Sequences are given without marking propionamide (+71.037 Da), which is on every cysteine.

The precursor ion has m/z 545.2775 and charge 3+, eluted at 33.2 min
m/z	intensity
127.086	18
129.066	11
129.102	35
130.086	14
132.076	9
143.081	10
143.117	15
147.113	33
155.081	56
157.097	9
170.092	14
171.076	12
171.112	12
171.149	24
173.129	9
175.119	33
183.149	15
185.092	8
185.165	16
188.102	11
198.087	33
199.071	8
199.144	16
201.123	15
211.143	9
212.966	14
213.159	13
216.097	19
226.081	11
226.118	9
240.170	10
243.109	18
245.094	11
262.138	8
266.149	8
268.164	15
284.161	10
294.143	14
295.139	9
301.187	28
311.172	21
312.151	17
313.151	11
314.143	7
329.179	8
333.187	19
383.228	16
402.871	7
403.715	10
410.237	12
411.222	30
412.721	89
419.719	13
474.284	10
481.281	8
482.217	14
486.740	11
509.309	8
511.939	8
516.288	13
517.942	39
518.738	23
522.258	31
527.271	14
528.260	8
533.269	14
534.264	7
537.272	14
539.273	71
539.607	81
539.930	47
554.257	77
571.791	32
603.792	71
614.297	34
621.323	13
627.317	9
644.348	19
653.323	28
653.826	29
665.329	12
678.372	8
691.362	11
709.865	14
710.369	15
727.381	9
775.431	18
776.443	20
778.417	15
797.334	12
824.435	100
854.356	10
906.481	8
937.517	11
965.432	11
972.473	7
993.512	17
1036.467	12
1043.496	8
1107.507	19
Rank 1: QSIVVAASSRPEM[Oxidation]DK - firm
Elemental formula: C67H116N20O25S | Precursor mass error: -2.1 ppm | Explained intensity: 42% | Cleavages seen: 8 of 14 | Protein's organism: Bos taurus | Observed mass: 1632.811 Da | Order not fixed by the main ion series: Q1-S2, S8-M13
Fragment matches: y1+ = 147.113 | y2+ = 262.138 | y8+ = 965.432 | y9+ = 1036.467 | y9++ = 518.738 | y10+ = 1107.507 | y10++ = 554.257 | y11++ = 603.792 | y12++ = 653.323 | y13++ = 709.865 | b2+ = 216.097 | b3+ = 329.179 | y1-H2O+ = 129.102 | y1-NH3+ = 130.086 | y9-CH4SO+ = 972.473 | y9-CH4SO++ = 486.740 | y10-CH4SO++ = 522.258 | y11-CH4SO++ = 571.791 | y12-CH4SO++ = 621.323 | b2-H2O+ = 198.087 | b2-NH3+ = 199.071 | b3-H2O+ = 311.172 | b3-NH3+ = 312.151 | b4-H2O+ = 410.237 | b4-NH3+ = 411.222 | b5-H2O+ = 509.309 | a2+ = 188.102 | a3+ = 301.187 | prec-H2O+++ = 539.273 | prec-H2O+++ M+1 = 539.607 | y12++ M+1 = 653.826 | y13++ M+1 = 710.369

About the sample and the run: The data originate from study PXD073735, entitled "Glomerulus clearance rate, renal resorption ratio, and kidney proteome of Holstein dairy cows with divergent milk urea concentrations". The specimen is from Bos taurus. Enzymatic digestion was performed using trypsin. Analysis was carried out on Q Exactive HF.